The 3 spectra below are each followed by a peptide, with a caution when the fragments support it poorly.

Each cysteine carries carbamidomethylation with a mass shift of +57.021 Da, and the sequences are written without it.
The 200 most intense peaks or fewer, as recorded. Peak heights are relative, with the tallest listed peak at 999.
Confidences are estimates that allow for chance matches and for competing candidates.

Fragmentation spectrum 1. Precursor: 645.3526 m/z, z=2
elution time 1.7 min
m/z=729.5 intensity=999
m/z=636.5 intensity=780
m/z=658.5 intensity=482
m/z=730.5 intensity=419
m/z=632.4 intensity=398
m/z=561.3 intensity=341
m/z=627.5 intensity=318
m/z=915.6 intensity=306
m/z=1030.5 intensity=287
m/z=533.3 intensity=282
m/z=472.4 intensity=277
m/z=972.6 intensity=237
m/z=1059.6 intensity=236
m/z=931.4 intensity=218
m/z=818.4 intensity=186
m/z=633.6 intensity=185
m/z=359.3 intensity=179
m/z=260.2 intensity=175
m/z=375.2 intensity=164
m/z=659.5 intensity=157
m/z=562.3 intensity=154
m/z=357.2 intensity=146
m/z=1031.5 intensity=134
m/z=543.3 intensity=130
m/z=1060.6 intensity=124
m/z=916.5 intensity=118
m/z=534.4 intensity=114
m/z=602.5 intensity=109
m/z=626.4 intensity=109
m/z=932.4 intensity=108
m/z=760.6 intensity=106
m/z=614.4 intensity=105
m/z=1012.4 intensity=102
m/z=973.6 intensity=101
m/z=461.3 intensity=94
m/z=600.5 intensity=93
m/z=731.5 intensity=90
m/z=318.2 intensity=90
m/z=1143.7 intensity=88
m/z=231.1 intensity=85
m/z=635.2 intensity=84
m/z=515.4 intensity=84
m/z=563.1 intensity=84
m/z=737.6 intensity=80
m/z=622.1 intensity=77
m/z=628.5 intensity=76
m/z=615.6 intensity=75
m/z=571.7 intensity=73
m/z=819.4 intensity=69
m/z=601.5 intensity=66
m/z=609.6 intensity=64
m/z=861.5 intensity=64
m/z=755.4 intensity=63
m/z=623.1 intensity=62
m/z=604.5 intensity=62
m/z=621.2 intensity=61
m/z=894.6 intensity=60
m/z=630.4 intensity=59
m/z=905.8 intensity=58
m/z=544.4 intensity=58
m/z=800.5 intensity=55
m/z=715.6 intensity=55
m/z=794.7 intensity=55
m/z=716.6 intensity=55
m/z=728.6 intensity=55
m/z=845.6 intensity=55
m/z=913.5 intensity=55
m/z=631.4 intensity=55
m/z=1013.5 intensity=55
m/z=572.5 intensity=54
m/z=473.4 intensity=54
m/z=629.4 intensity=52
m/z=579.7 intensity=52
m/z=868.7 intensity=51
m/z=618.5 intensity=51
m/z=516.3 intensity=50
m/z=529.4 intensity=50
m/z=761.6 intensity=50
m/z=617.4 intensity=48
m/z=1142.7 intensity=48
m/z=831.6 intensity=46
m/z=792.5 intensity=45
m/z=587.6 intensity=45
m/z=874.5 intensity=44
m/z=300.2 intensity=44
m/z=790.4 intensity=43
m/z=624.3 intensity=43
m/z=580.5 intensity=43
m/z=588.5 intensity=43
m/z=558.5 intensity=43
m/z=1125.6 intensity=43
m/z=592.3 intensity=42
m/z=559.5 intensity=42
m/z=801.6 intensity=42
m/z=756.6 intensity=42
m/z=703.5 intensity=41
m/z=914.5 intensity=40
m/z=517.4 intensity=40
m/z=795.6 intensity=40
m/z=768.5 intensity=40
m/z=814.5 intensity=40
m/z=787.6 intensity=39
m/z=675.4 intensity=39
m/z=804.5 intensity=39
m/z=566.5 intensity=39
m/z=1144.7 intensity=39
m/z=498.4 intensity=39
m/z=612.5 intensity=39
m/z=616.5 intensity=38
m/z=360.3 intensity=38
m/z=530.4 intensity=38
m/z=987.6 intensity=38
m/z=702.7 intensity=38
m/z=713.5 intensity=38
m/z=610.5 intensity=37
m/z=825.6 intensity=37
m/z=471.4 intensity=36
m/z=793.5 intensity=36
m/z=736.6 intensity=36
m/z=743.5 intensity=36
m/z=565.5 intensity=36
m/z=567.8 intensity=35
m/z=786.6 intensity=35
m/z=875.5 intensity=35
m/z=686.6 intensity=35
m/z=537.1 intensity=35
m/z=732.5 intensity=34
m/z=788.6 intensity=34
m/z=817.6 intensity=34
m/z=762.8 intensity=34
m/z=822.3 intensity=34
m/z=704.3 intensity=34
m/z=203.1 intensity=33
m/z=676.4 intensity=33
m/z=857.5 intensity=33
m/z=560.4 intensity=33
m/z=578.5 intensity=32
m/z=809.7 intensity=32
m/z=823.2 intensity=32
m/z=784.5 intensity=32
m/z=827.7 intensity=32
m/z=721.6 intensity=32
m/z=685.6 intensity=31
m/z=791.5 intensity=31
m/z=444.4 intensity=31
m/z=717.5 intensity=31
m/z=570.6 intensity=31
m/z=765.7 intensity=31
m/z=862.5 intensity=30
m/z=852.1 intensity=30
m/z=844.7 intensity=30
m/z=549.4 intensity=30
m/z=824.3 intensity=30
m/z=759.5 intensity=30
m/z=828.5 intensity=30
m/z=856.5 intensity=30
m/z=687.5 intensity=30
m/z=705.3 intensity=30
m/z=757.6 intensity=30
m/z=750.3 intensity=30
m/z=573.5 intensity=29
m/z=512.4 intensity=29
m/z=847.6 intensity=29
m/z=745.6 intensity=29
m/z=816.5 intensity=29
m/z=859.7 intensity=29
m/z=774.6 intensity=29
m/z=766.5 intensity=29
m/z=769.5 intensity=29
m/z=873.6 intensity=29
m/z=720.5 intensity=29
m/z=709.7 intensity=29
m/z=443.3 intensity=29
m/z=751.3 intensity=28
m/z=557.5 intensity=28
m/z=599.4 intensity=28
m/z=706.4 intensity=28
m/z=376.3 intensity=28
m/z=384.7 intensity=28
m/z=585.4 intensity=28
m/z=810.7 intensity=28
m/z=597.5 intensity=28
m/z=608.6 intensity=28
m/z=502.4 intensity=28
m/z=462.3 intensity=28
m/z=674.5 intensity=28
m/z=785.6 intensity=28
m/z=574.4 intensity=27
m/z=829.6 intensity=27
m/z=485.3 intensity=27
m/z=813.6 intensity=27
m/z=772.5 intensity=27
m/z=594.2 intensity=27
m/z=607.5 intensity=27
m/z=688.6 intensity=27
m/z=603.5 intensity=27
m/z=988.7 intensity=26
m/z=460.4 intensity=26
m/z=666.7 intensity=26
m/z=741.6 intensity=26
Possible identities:
* [Delta:H(2)C(2)]-FGSGWAWLVLK	40%
Neutral mass: 1288.691 Da
Ion assignments: a2 = 203.1, b2 = 231.1, y2 = 260.2, b3-H2O = 300.2, b3 = 318.2, b4-H2O = 357.2, y3 = 359.3, y3 13C = 360.3, b4 = 375.2, b4 13C = 376.3, y4 = 472.4, y4 13C = 473.4, a5 = 533.3, b5-H2O = 543.3, b5-H2O 13C = 544.4, b5 = 561.3, b5 13C = 562.3, b6-H2O = 614.4, b6 = 632.4, b6 13C = 633.6, prec-H2O^2 = 636.5, y5 = 658.5, y5 13C = 659.5, y6 = 729.5, y6 13C = 730.5, b7 = 818.4, b7 13C = 819.4, b8-H2O = 913.5, b8-H2O 13C = 914.5, y7 = 915.6, y7 13C = 916.5, b8 = 931.4, b8 13C = 932.4, y8 = 972.6, y8 13C = 973.6, b9 = 1030.5, b9 13C = 1031.5, y9 = 1059.6, y9 13C = 1060.6, b10 = 1143.7, b10 13C = 1144.7

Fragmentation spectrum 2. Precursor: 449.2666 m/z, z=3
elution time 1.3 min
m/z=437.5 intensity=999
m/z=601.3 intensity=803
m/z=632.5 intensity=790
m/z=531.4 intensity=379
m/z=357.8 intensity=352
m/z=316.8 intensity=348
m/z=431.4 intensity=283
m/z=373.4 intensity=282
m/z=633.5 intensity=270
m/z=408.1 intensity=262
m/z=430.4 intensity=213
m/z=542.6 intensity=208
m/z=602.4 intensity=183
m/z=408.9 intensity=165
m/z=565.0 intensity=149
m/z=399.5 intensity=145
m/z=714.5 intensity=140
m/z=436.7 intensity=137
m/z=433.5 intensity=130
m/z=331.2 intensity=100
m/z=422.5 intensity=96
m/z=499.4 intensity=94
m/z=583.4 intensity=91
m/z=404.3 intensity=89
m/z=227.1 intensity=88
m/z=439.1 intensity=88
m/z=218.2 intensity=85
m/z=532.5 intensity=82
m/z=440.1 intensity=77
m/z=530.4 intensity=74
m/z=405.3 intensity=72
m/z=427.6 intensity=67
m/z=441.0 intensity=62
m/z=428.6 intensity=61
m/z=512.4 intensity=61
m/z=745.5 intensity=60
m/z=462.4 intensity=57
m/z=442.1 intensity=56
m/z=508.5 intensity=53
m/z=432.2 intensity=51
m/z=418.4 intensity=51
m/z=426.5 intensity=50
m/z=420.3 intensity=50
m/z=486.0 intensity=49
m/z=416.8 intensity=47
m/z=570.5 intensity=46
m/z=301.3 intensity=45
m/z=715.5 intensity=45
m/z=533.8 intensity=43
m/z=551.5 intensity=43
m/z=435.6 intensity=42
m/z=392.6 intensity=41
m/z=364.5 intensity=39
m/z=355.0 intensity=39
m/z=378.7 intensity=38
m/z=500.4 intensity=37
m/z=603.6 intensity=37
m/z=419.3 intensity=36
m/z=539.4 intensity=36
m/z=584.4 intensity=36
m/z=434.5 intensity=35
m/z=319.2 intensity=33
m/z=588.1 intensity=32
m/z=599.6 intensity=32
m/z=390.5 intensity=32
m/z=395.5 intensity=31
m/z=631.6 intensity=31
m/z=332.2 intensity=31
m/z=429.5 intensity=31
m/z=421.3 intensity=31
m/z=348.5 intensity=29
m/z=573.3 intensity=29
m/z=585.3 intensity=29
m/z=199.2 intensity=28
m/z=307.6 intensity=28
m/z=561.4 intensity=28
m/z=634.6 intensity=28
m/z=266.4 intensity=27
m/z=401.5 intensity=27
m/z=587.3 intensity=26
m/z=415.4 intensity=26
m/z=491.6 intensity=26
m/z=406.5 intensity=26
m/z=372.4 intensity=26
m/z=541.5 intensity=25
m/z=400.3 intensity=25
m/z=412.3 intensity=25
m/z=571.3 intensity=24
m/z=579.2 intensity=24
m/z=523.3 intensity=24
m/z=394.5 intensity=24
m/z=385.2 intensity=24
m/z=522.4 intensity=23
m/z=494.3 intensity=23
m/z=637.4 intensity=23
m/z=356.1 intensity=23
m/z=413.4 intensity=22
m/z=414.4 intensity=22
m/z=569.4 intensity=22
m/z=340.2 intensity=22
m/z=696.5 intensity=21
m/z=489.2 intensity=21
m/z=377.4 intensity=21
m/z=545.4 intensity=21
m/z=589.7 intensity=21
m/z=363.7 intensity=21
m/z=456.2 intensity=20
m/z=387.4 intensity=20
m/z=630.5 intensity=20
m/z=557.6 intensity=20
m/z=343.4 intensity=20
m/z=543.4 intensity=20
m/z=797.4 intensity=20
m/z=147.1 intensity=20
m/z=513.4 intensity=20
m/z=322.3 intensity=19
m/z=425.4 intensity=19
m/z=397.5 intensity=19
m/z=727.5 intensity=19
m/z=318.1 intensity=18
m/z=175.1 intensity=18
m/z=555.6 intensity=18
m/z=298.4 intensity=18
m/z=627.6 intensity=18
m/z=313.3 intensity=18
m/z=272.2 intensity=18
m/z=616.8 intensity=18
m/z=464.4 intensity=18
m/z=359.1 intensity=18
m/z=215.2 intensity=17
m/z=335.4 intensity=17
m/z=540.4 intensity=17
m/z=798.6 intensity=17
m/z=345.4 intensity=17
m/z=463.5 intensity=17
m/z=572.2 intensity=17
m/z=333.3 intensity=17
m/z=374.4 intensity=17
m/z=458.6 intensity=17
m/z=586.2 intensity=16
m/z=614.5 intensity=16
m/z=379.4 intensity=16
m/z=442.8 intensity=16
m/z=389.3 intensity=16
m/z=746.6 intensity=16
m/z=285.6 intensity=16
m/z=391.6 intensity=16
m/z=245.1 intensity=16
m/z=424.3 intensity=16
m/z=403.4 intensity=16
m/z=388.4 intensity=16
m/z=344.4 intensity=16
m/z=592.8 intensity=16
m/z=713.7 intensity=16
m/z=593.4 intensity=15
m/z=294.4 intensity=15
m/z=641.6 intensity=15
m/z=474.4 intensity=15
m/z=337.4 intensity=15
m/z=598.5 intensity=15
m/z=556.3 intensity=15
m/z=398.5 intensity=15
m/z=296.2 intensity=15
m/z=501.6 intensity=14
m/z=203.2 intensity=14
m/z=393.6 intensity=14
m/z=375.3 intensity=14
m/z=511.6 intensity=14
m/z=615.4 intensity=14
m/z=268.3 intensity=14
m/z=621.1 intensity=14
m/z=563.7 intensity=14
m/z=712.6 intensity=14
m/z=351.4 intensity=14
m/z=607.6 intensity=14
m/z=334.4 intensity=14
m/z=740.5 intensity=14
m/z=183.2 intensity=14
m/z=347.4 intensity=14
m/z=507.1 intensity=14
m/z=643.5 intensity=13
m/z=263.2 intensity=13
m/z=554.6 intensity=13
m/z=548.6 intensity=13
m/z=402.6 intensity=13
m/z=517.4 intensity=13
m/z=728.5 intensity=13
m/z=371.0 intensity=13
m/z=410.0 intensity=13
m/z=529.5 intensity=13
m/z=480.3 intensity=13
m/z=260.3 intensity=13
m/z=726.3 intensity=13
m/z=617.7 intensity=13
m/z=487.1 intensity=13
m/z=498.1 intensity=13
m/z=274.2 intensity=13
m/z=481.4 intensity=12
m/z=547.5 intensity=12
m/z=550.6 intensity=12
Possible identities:
* [Acetyl]-TTLTAAITTVLAK	85%
Modifications: acetylation on the N-terminus; Neutral mass: 1344.778 Da
Ion assignments: y2 = 218.2, b2-H2O = 227.1, y6^2 = 316.8, y3 = 331.2, b7^2 = 357.8, y7^2 = 373.4, b8-H2O^2 = 399.5, y4 = 430.4, b10-H2O^2 = 499.4, b5 = 530.4, y5 = 531.4, y5 13C = 532.5, y11-H2O^2 = 542.6, b11^2 = 565.0, b6-H2O = 583.4, b6-H2O 13C = 584.4, b6 = 601.3, b6 13C = 602.4, y6 = 632.5, y6 13C = 633.5, b7 = 714.5, b7 13C = 715.5

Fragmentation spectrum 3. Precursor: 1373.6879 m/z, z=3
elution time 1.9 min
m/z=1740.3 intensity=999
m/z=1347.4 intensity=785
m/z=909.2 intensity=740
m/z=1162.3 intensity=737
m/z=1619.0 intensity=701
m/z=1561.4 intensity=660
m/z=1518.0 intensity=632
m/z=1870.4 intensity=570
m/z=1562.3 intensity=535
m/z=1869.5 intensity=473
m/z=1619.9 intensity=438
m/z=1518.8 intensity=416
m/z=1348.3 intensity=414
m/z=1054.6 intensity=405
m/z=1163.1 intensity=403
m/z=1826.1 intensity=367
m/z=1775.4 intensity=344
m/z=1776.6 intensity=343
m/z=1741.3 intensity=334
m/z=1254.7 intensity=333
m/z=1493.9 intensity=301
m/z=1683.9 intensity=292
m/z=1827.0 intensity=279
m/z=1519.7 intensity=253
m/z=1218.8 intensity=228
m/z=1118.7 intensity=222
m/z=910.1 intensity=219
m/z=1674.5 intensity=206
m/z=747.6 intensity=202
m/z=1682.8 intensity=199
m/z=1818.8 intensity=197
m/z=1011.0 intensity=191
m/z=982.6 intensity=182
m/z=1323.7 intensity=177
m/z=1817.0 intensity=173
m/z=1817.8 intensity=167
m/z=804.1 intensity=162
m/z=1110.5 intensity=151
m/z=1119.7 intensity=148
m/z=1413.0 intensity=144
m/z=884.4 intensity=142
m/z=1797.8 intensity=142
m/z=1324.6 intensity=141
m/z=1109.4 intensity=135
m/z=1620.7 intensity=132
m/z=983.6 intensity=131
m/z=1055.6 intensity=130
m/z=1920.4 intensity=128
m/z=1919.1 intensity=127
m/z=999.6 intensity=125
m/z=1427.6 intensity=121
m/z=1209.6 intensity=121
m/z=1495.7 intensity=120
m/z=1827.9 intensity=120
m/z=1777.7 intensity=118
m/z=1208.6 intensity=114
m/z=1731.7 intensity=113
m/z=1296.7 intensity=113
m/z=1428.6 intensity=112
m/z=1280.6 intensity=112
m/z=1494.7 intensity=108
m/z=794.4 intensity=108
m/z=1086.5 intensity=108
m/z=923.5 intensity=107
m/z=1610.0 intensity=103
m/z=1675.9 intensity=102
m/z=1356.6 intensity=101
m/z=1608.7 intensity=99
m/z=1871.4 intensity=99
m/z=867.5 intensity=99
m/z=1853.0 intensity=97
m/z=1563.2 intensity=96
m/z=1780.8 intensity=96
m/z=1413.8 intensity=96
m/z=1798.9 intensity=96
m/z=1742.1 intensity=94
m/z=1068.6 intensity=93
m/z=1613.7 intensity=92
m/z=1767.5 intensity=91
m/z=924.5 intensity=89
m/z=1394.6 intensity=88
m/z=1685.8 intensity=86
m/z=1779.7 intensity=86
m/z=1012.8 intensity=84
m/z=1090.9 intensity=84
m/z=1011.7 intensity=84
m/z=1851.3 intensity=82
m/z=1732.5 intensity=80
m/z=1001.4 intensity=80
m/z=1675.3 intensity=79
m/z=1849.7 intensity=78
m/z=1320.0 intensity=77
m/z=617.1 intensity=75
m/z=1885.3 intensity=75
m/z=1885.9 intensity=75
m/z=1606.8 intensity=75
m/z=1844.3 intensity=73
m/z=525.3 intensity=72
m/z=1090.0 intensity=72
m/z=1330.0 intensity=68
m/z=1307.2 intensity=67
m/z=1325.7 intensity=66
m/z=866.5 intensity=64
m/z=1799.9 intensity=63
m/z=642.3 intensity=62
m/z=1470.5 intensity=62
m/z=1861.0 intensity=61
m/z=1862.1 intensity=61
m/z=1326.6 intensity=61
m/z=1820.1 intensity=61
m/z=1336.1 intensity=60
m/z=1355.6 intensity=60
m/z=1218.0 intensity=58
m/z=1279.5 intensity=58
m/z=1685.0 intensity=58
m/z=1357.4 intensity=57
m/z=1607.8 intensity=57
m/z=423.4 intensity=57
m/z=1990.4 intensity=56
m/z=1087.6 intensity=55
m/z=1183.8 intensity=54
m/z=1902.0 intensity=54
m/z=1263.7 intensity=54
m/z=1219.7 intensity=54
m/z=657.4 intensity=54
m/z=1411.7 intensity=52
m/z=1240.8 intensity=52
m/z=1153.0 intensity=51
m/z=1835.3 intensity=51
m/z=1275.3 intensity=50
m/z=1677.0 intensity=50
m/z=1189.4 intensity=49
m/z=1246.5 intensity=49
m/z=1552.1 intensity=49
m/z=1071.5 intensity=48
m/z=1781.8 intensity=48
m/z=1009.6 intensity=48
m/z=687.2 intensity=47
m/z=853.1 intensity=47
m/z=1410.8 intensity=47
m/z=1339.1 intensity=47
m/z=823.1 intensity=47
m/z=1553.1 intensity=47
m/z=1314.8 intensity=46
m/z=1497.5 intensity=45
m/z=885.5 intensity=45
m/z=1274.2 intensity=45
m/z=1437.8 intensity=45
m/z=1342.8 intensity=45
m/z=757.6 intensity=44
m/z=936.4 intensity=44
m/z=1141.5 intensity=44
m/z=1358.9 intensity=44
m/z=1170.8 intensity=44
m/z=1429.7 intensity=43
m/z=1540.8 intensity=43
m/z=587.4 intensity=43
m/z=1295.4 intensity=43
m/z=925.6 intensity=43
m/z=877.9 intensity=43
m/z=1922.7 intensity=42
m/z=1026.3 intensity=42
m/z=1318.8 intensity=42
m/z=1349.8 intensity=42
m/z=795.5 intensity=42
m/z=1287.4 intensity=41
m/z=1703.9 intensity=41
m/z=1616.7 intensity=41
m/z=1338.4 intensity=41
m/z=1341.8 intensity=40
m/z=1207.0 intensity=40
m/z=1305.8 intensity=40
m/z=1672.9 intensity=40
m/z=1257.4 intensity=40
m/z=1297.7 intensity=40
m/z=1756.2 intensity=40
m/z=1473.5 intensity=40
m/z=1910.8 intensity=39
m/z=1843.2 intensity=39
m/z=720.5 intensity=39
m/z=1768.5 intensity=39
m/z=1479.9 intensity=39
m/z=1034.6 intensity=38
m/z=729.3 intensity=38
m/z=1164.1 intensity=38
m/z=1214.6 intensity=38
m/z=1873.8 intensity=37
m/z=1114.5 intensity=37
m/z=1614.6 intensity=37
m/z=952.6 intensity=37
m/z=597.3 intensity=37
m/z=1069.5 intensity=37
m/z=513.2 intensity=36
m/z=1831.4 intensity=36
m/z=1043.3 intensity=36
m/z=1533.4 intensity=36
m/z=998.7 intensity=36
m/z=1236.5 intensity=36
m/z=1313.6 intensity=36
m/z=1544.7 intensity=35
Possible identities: no peptide assigned
Neutral mass: 4118.042 Da

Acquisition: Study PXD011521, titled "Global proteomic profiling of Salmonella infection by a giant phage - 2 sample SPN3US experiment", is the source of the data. The peptides result from digestion with trypsin. Measured on LTQ Orbitrap Velos. MS2 resolution: low (0.5 m/z tolerance).